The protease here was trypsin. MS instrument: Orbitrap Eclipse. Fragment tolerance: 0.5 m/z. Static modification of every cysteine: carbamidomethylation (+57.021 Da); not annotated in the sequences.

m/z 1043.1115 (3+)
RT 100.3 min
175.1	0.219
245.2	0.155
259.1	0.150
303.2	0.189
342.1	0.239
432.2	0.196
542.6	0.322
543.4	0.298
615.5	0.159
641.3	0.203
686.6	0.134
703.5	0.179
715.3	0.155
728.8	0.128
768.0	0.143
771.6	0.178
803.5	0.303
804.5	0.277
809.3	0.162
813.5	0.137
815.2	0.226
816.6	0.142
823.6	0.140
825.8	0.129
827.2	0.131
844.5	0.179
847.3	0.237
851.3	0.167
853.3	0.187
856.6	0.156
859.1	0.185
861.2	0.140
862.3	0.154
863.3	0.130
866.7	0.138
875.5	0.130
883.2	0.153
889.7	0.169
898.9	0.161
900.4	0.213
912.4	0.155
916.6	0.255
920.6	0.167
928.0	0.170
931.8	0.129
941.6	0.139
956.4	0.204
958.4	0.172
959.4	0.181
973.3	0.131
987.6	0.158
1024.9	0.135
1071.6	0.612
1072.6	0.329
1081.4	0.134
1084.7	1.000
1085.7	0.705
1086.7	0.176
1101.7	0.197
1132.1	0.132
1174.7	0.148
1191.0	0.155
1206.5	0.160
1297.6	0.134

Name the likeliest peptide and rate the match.
LPEWDEWDPEDEEDEEPALEELEQR (99%)

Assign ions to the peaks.
175.1 (y1); 303.2 (y2); 432.2 (y3); 803.5 (y6); 916.6 (y7); 987.6 (y8); 1084.7 (y9); 542.6 (y9^2); 641.3 (b5); 956.4 (b7); 1071.6 (b8); 1297.6 (b10); 771.6 (b12^2); 1072.6 (b8 iso1); 1085.7 (y9 iso1)